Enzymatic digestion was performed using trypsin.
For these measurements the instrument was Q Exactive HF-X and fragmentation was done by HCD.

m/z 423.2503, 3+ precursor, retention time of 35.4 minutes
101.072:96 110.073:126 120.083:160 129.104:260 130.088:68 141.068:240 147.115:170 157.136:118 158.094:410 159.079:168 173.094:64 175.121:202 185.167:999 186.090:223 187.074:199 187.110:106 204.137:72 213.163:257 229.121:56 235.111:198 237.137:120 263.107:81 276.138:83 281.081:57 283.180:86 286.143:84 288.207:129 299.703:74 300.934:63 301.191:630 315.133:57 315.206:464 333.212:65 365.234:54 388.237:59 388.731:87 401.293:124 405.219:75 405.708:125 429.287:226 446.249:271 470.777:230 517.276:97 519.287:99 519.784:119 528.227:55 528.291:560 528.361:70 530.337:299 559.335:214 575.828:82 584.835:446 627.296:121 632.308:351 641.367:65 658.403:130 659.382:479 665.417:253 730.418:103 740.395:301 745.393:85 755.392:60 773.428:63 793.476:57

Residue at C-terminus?
Lysine, i.e. K.

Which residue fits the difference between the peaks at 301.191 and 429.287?
Observed difference: 128.096. Matching residue: lysine (K). Residue mass: 128.095.

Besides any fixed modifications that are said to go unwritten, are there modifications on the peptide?
Nope.

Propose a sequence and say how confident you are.
VLDFQHVKPGK
Probability correct: 99%
Runners-up: none

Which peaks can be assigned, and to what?
ion	m/z
imm Q	101.07
imm H	110.07
imm F	120.08
y1-H2O	129.10
y1-NH3	130.09
y1	147.12
a2	185.17
y2-NH3	187.11
y2	204.14
b2	213.16
internal-LD	229.12
internal-DF-CO	235.11
internal-HV	237.14
internal-DF	263.11
internal-FQ	276.14
y3-H2O	283.18
y3	301.19
y6(2+)	333.21
internal-HVK	365.23
y7-NH3(2+)	388.73
y4	429.29
y8(2+)	470.78
y9-H2O(2+)	519.29
y9-NH3(2+)	519.78
internal-DFQH	528.23
y9(2+)	528.29
y5	528.36
y10-H2O(2+)	575.83
y10(2+)	584.84
y6	665.42
y7	793.48

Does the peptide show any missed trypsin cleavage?
Count: 0.

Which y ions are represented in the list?
y1, y2, y3, y4, y5, y6, y7, y8, y9 and y10.

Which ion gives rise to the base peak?
m/z 185.167 is due to a2, that is, the first 2 residues (VL), charge 1+, minus CO.